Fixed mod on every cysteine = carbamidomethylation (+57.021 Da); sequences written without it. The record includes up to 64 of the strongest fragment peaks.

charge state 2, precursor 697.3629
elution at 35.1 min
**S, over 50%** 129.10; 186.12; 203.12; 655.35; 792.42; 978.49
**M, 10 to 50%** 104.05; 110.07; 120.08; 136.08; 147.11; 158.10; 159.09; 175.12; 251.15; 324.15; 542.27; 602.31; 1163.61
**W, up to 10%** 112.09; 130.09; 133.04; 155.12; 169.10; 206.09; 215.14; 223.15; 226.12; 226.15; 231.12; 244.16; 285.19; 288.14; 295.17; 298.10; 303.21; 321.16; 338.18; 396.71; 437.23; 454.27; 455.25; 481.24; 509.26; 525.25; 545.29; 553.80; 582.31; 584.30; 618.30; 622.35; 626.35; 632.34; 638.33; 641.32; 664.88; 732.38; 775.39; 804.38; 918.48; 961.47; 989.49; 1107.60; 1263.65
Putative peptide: MVGKWHLGFYR (prob. 99%)
Molecular formula: C67H96N18O13S | Calculated monoisotopic mass: 1392.7125 Da | Error: -0.9 ppm | Measured neutral mass: 1392.711 Da | Residues the ladder does not order: M1-V2
Marked peaks:
| m/z | ion |
|---|---|
| 104.05 | imm(M) |
| 110.07 | imm(H) |
| 112.09 | imm(R-17) |
| 120.08 | imm(F) |
| 136.08 | imm(Y) |
| 159.09 | imm(W) |
| 175.12 | y1 |
| 186.12 | internal-GK |
| 203.12 | a2 |
| 223.15 | internal-HL-28 |
| 231.12 | b2 |
| 251.15 | internal-HL |
| 285.19 | internal-VGK |
| 288.14 | b3 |
| 321.16 | y2-17 |
| 324.15 | internal-WH |
| 338.18 | y2 |
| 396.71 | y6^2 |
| 437.23 | internal-WHL |
| 455.25 | b8^2 |
| 481.24 | y7-17^2 |
| 509.26 | internal-GKWH |
| 525.25 | y4-17 |
| 542.27 | y4 |
| 545.29 | y8-17^2 |
| 553.80 | y8^2 |
| 582.31 | y9^2 |
| 584.30 | b5-18 |
| 602.31 | b5 |
| 638.33 | y5-17 |
| 655.35 | y5 |
| 775.39 | y6-17 |
| 792.42 | y6 |
| 961.47 | y7-17 |
| 978.49 | y7 |
| 1163.61 | y9 |

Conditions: Sample conditions: run type: standard. Ion dissociation was performed by HCD. The sample consists of synthetic peptides.